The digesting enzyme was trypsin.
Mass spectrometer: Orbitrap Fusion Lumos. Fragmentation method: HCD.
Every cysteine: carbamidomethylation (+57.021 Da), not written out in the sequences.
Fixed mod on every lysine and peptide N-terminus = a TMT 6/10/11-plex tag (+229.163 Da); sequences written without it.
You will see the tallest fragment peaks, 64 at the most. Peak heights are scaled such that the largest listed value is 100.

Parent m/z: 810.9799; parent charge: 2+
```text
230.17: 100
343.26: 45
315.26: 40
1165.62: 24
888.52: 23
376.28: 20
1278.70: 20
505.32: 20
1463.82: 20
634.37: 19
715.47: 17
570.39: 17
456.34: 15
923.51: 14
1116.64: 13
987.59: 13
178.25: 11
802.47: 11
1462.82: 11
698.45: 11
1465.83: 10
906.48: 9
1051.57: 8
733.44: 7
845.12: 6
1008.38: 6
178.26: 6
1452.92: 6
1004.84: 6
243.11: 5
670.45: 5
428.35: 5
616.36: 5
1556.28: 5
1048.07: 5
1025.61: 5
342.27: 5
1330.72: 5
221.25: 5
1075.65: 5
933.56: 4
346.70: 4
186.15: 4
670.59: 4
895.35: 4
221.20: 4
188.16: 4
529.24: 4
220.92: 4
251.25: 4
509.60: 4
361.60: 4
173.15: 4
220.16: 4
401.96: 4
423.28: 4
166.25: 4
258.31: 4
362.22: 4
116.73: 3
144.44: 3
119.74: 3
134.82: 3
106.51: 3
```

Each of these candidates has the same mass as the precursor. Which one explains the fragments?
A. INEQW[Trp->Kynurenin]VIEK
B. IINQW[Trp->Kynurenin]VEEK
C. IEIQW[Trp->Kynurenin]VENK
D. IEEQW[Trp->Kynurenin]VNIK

Which one? B, IINQW[Trp->Kynurenin]VEEK.

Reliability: 0.90
Annotated peaks: 230.17: tag ion, 343.26: b1, 315.26: a1, 1165.62: y7, 888.52: b5, 376.28: y1, 1278.70: y8, 505.32: y2, 634.37: y3, 570.39: b3, 456.34: b2, 923.51: y5, 1116.64: b7, 987.59: b6, 802.47: precursor-NH3²⁺, 698.45: b4, 906.48: y5-NH3, 1051.57: y6, 733.44: y4, 243.11: internal NQ, 670.45: a4, 428.35: a2, 616.36: y3-H2O